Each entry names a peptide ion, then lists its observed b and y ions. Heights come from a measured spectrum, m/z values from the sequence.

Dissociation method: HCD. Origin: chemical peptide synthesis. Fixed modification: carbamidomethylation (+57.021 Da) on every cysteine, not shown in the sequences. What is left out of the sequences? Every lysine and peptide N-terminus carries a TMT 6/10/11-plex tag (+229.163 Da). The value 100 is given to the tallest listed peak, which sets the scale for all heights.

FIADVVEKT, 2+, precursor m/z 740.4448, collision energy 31
377.239	58	b1
477.323	32	y2
490.323	48	b2
561.360	27	b3
606.366	29	y3
676.387	100	b4
680.916	71	b8++
705.434	32	y4
775.455	36	b5
804.503	72	y5
874.524	33	b6
919.530	33	y6
990.567	70	y7
1003.566	35	b7
1103.651	48	y8

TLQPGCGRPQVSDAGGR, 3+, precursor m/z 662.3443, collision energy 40
175.119	40	y1
232.140	5	y2
331.218	28	b1
360.199	100	y4
443.723	6	y9++
444.302	32	b2
475.226	5	y5
550.298	14	b8++
562.258	13	y6
572.361	57	b3
661.326	11	y7
707.336	27	y14++
726.435	7	b5
771.366	8	y15++
789.385	5	y8
813.417	45	b13++
827.908	6	y16++
877.446	5	b15++
886.438	56	y9
905.957	12	b16++
943.487	7	b7

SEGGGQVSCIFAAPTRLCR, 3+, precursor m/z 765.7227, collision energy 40
175.119	54	y1
317.202	15	b1
335.150	6	y2
401.721	3	y6++
437.240	4	y7++
446.245	13	b2
448.234	6	y3
472.758	7	y8++
503.266	10	b3
546.293	8	y9++
560.288	23	b4
617.309	27	b5
726.366	6	y12++
745.368	100	b6
802.435	11	y6
844.436	23	b7
873.472	6	y7
925.462	9	y17++
931.468	19	b8
944.509	9	y8
1061.025	8	b18++
1091.499	20	b9
1204.583	7	b10
1451.725	4	y12

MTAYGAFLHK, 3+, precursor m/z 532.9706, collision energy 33
257.171	28	y2++
313.713	6	y3++
361.211	1	b1
376.276	22	y1
387.247	3	y4++
462.258	1	b2
513.335	32	y2
533.295	100	b3
626.419	7	y3
696.359	2	b4
753.380	9	b5
773.487	2	y4
824.417	19	b6
901.546	1	y6
971.486	10	b7
1084.570	3	b8

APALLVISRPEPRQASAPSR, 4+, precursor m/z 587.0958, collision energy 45
175.119	58	y1
180.106	1	y3++
262.151	3	y2
301.207	56	b1
359.204	15	y3
398.260	7	b2
430.241	8	y4
436.738	2	y8++
469.297	64	b3
480.255	2	y13+++
485.265	100	y9++
517.273	16	y5
544.005	3	b13+++
575.879	7	b9++
582.381	82	b4
586.691	2	b14+++
588.310	19	y6
598.313	13	y11++
624.406	3	b10++
626.362	2	y17+++
639.381	4	b16+++
663.060	2	b17+++
682.392	13	y19+++
688.927	17	b11++
695.465	41	b5
716.369	24	y7
724.421	1	b19+++
776.421	3	y14++
794.534	13	b6
825.955	2	y15++
882.497	4	y16++
907.618	3	b7
969.522	3	y9
994.086	2	b17++
1195.618	2	y11

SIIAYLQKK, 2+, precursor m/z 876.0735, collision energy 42
317.202	100	b1
376.276	40	y1
430.286	84	b2
543.370	62	b3
614.407	70	b4
688.439	5	b8++
733.534	27	y2
777.471	42	b5
861.592	22	y3
890.555	17	b6
974.676	18	y4
1018.613	6	b7
1137.740	15	y5
1208.777	22	y6
1321.861	15	y7

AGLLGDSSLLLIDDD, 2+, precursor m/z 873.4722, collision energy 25
249.072	23	y2
364.099	21	y3
471.313	10	b3
477.183	35	y4
584.397	10	b4
590.267	27	y5
641.418	6	b5
703.351	8	y6
756.445	10	b6
930.509	31	b8
1043.593	100	b9
1156.677	94	b10
1269.762	77	b11
1382.846	8	b12

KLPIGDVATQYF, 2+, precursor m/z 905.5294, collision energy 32
166.086	8	y1
329.150	12	y2
457.208	2	y3
541.852	82	b6++
558.256	2	y4
587.428	20	b1
591.387	40	b7++
626.905	73	b8++
677.429	66	b9++
700.512	27	b2
741.458	100	b10++
822.990	28	b11++
910.649	11	b4
967.670	3	b5
1082.697	25	b6
1110.547	3	y10
1181.766	15	b7
1252.803	23	b8
1353.851	12	b9
1481.909	6	b10

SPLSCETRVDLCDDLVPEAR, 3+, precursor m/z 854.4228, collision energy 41
175.119	48	y1
246.156	71	y2
317.202	43	b1
375.199	2	y3
414.255	3	b2
472.251	54	y4
527.339	20	b3
571.320	10	y5
580.800	8	b8++
614.371	16	b4
630.334	2	b9++
684.404	69	y6
687.848	38	b10++
744.390	6	b11++
774.402	13	b5
779.388	3	y13++
799.431	45	y7
829.912	13	y14++
881.919	20	b13++
903.444	32	b6
914.458	12	y8
939.432	100	b14++
995.974	11	b15++
1004.492	6	b7
1017.965	4	y17++
1045.508	3	b16++
1074.488	19	y9
1123.033	16	y19++
1187.573	36	y10
1194.075	4	b19++
1302.599	15	y11
1401.668	12	y12

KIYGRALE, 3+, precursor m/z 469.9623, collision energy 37
148.060	87	y1
261.145	52	y2
294.218	83	b1++
350.760	100	b2++
432.291	78	b3++
460.802	91	b4++
538.853	39	b5++
545.304	43	y5
574.371	13	b6++
587.428	13	b1
708.367	78	y6
821.452	70	y7

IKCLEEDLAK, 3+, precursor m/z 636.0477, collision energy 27
343.254	10	b1
350.760	7	b2++
376.276	26	y1
430.775	10	b3++
447.313	34	y2
487.317	17	b4++
551.838	46	b5++
560.397	47	y3
616.360	41	b6++
673.873	100	b7++
675.424	22	y4
730.415	22	b8++
765.934	13	b9++
782.444	9	y9++
804.466	15	y5
933.509	7	y6